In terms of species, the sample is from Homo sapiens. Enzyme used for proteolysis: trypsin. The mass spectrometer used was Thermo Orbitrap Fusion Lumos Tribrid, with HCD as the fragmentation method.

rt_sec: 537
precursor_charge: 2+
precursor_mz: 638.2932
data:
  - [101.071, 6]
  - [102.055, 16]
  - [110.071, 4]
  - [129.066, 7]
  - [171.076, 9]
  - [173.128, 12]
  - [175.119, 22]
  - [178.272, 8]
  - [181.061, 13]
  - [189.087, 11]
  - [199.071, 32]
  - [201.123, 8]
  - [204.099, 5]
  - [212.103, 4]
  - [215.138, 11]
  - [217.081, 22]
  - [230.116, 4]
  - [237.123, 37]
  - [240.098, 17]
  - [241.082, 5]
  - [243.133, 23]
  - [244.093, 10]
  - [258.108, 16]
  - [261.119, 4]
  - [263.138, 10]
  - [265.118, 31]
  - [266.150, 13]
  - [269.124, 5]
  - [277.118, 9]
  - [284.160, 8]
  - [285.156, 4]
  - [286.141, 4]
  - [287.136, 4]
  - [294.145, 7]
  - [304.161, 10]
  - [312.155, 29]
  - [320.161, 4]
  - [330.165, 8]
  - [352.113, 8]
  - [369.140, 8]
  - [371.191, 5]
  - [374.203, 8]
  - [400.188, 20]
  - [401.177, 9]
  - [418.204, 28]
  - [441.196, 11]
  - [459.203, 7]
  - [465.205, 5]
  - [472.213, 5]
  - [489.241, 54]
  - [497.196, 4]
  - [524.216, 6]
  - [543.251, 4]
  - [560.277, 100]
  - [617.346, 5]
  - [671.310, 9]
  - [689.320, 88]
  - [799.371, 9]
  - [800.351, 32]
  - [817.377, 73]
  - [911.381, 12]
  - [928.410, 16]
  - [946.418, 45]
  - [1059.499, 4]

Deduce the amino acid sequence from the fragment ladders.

The precursor has m/z 638.2932 and charge 2+, which gives a neutral mass of 1274.572 Da.

y series, reading in from the C-terminus, initial value water plus a proton (19.018):
y1 175.119: +156.101 = R
y2 304.161: +129.042 = E
y3 418.204: +114.043 = N
y4 489.241: +71.037 = A
y5 560.277: +71.036 = A
y6 689.320: +129.043 = E
y7 817.377: +128.057 = Q
y8 946.418: +129.041 = E
y9 1059.499: +113.081 = L/I
Remaining mass between the last y ion and MH+: 216.08 = a gap (could be D + T, or E + S, in either order)

b ions in order from the N-terminus, measured from a proton (1.007):
b2 217.081: +216.074 = a gap (could be D + T, or E + S, in either order)
b3 330.165: +113.084 = L/I
b4 459.203: +129.038 = E

The steps fix [216.074 Da]LEQEAANER, where a mass stands for residues that they leave open. Leu and Ile weigh the same, so both are written L.

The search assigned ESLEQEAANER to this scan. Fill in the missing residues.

ES weighs 216.075, for the gap of 216.074.
Peptide mass: 1274.574 Da (calculated).

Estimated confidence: 0.99
Matched peaks: 101.071 = imm Q; 102.055 = a(1); 173.128 = int. SL-CO; 175.119 = y(1); 189.087 = a(2); 199.071 = b(2)-H2O; 201.123 = int. SL; 215.138 = int. LE-CO; 217.081 = b(2); 240.098 = int. EQ-H2O; 243.133 = int. LE; 244.093 = int. NE; 258.108 = int. EQ; 287.136 = y(2)-NH3; 304.161 = y(2); 312.155 = b(3)-H2O; 330.165 = b(3); 371.191 = int. LEQ; 400.188 = y(3)-H2O; 401.177 = y(3)-NH3; 418.204 = y(3); 441.196 = b(4)-H2O; 459.203 = b(4); 465.205 = y(8)-NH3++; 472.213 = y(4)-NH3; 489.241 = y(4); 543.251 = y(5)-NH3; 560.277 = y(5); 671.310 = y(6)-H2O; 689.320 = y(6); 799.371 = y(7)-H2O; 800.351 = y(7)-NH3; 817.377 = y(7); 928.410 = y(8)-H2O; 946.418 = y(8); 1059.499 = y(9)